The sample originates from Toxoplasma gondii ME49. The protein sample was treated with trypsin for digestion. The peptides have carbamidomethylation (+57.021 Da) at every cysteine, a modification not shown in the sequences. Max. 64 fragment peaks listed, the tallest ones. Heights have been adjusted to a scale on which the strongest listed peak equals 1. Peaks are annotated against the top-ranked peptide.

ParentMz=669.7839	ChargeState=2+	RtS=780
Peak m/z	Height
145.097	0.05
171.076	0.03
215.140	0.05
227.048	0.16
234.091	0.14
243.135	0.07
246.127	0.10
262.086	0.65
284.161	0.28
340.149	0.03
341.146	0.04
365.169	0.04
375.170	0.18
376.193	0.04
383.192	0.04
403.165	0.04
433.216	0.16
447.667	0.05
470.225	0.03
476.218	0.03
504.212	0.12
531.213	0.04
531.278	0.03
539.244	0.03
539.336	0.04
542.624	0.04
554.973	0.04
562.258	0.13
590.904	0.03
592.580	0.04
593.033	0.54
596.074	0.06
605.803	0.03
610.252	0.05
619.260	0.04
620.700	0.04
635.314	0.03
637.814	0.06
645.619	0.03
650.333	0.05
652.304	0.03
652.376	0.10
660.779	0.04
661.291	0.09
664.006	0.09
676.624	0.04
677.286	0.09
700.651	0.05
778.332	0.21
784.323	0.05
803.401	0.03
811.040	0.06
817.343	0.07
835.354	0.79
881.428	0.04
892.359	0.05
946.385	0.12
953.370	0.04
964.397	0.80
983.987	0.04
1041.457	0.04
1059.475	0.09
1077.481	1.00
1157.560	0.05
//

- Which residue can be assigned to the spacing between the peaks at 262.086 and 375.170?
  The two peaks differ by 113.084; this matches leucine or isoleucine (L/I), residue mass 113.084.

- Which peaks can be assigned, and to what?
  376.193 is y(4), 433.216 is y(5), 562.258 is y(6), 677.286 is y(7), 778.332 is y(8), 835.354 is y(9), 964.397 is y(10), 1077.481 is y(11), 539.244 is y(11)²⁺, 619.260 is y(12)²⁺, 262.086 is b(2), 375.170 is b(3), 504.212 is b(4), 817.343 is y(9)-H2O, 946.385 is y(10)-H2O, 1059.475 is y(11)-H2O, 610.252 is y(12)-H2O²⁺, 234.091 is a(2), 476.218 is a(4), 660.779 is p-H2O²⁺, 215.140 is int(LE-CO), 243.135 is int(LE), 403.165 is int(CLE)

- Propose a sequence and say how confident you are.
  TCLEGTDEGGSGR [high]

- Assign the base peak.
  m/z 1077.481 is assigned as y(11), that is, the last 11 residues (LEGTDEGGSGR), charge 1+.

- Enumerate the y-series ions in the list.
  y4, y5, y6, y7, y8, y9, y10, y11 and y12.

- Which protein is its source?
  3' exoribonuclease family, domain 1 domain-containing protein (TGME49_306610, A0A125YZL5), residues 217 to 229.